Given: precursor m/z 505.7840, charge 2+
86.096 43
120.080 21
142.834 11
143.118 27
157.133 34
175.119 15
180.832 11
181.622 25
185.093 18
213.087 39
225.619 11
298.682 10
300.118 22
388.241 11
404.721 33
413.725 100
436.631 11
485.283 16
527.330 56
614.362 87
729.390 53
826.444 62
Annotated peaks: 175.119 y1 +R, 527.330 y5, 614.362 y6 +S, 729.390 y7 +D, 826.444 y8 +P, 413.725 y8^2+, 298.682 y6-H2O^2+, 404.721 y8-H2O^2+, 157.133 a2, 185.093 internal SP, 213.087 internal PD, 300.118 internal PDS, 86.096 L/I immonium
Call: LAPDSPAALR
Conf.: 0.99
Mods: none; Mass error: -2.2 ppm; Intensity explained: 80%; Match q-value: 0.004; Precursor neutral mass: 1009.553 Da; Specificity: one end was not made by the enzyme

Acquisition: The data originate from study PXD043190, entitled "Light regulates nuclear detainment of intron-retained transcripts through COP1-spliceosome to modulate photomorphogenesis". Sample species: Arabidopsis thaliana. Conditions of this sample: genotype: DCS2 overexpression (YFP tag); treatment: immunoprecipitation bait DCS2 (YFP tag). Protein digestion was performed with trypsin. Fragmentation: HCD; instrument: Orbitrap Fusion.